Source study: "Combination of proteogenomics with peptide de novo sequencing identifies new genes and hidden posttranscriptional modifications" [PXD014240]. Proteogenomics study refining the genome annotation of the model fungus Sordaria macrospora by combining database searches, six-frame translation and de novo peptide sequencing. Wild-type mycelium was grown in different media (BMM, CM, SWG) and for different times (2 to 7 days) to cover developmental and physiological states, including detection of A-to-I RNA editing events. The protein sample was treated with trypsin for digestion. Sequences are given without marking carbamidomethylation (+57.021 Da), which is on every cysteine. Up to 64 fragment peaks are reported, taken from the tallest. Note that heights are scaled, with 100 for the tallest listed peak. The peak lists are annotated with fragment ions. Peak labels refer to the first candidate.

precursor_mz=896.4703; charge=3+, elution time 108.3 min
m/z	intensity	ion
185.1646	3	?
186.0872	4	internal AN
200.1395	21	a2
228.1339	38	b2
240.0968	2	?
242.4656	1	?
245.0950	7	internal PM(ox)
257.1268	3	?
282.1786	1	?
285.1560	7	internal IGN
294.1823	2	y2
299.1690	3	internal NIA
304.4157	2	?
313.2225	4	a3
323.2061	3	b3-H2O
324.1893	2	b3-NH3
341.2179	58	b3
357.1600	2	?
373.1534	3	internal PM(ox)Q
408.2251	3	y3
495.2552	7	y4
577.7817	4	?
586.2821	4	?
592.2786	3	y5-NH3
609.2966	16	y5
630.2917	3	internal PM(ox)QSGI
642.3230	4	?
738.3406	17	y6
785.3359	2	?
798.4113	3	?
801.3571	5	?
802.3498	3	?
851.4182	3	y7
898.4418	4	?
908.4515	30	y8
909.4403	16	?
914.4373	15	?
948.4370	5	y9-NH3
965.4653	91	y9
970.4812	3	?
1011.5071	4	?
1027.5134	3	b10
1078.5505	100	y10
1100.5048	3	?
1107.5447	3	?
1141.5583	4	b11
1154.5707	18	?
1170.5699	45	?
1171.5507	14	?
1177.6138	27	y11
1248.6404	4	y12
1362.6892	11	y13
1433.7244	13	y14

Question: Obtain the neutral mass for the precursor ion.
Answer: (m/z − 1.00728) × 3 = 2686.389 Da.

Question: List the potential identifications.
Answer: NLLPM(ox)QSGIGNIANAVIGGLENSNFK
Conf.: 99%